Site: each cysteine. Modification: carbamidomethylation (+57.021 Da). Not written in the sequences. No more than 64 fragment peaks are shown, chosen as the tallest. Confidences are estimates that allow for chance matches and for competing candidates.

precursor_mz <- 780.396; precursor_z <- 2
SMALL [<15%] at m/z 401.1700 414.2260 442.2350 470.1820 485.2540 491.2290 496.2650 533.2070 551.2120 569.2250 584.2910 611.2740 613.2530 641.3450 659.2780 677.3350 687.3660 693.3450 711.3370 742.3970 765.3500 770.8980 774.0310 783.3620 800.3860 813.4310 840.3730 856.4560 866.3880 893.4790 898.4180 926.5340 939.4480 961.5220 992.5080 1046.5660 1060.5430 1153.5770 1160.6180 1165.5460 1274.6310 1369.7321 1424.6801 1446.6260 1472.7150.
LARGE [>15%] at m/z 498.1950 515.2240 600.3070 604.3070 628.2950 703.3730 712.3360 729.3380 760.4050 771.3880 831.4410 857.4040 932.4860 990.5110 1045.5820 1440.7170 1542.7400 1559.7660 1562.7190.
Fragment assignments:
mz,ion
491.2290,y4
604.3070,y5 +I
703.3730,y6 +V
760.4050,y7 +G
831.4410,y8 +A
932.4860,y9 +T
1045.5820,y10 +L
1274.6310,y12 +DN
687.3660,y13²⁺ +V
401.1700,b4
628.2950,b6 +NL
729.3380,b7 +T
800.3860,b8 +A
857.4040,b9 +G
1440.7170,b14
742.3970,y7-H2O
813.4310,y8-H2O
611.2740,b6-NH3
711.3370,b7-H2O
783.3620,b8-NH3
840.3730,b9-NH3
939.4480,b10-NH3
712.3360,b14-NH3²⁺
771.3880,parent-H2O²⁺
442.2350,internal-VDNL
485.2540,internal-IHYA
Candidates:
1. ADVDNLTAGVIHYAT	99%
PTMs: none
Elemental formula: C68H106N18O24
Monoisotopic mass: 1558.7627 Da
Intensity explained: 52%
Bonds covered: 11 of 14
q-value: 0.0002

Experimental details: This sample is of Phytophthora nicotianae origin. Conditions of this sample: material: zoospore flagella membrane fraction; time: zoospore stage; medium: V8 liquid medium, then 2% water agar for 7 days, zoospores released in water; extract: membrane-enriched (Mem-PER), SDS-PAGE gel band in-gel tryptic digest. Digestion enzyme: trypsin. Acquired on timsTOF Pro.